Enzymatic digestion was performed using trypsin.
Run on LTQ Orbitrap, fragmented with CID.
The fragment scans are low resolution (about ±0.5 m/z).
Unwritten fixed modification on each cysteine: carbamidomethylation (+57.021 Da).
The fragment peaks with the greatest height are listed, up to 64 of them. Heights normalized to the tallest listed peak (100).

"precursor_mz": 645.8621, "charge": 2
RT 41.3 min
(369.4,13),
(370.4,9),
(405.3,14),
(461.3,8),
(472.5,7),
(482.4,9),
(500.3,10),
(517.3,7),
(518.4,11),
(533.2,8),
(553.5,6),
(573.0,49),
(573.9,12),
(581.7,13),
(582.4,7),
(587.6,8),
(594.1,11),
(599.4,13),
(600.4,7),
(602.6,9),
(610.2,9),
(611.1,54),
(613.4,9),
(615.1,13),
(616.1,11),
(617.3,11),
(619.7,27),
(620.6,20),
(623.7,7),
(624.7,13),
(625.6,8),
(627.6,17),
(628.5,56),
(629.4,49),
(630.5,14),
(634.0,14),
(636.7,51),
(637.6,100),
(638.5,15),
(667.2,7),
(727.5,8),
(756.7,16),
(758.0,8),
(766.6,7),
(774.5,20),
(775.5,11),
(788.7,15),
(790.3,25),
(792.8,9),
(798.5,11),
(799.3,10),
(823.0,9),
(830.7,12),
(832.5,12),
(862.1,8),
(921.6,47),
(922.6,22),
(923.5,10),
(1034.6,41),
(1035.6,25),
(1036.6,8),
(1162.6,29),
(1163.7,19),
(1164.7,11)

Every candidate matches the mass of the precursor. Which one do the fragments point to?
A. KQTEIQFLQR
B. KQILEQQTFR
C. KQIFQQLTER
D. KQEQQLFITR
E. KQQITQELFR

Answer: C
Series b and y, matched ions: 5 for A, 7 for B, 10 for C, 4 for D and 6 for E.

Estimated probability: 0.98
Fragment assignments: y3 (405.3) | y4 (518.4) | y6 (774.5) | y7 (921.6) | y7(2+) (461.3) | y8 (1034.6) | y9 (1162.6) | b4 (517.3) | y9-18(2+) (573.0) | b4-17 or y4-18 (500.3) | p-18(2+) (636.7) | y6 iso1 (775.5) | y7 iso1 (922.6) | y8 iso1 (1035.6) | y9 iso1 (1163.7)